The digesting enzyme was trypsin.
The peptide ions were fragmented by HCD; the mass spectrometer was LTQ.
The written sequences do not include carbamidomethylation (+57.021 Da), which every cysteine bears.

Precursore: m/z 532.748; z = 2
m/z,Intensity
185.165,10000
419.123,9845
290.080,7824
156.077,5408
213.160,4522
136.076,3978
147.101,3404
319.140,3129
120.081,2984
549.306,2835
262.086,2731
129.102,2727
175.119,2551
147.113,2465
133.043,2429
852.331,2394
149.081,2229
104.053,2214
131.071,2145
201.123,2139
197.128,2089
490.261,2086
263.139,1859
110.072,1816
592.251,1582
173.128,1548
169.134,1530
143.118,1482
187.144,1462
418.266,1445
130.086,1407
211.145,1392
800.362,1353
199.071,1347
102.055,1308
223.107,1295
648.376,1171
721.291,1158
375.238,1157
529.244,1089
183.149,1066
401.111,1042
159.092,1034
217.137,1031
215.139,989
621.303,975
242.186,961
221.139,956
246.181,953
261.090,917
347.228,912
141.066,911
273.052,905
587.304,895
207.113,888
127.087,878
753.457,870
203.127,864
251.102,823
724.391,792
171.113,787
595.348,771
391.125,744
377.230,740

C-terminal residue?
H = histidine.

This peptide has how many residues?
8 residues long.

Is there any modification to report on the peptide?
Nope.

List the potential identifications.
* VLMESWYH - near certain

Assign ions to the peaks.
imm(E) 102.055, imm(M) 104.053, imm(H) 110.072, imm(Y) 136.076, y1+ 156.077, imm(W) 159.092, a2+ 185.165, b2+ 213.160, y2+ 319.140, y4+ 592.251, y5+ 721.291, y6+ 852.331

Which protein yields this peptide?
Flavone 3'-O-methyltransferase 1 (OMT1, Q9FK25), residues 133 to 140 (shared; other genes: 1).

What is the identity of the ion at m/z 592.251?
Ion: y4+. m/z: 592.251. Corresponds to the last 4 residues (SWYH), charge 1+.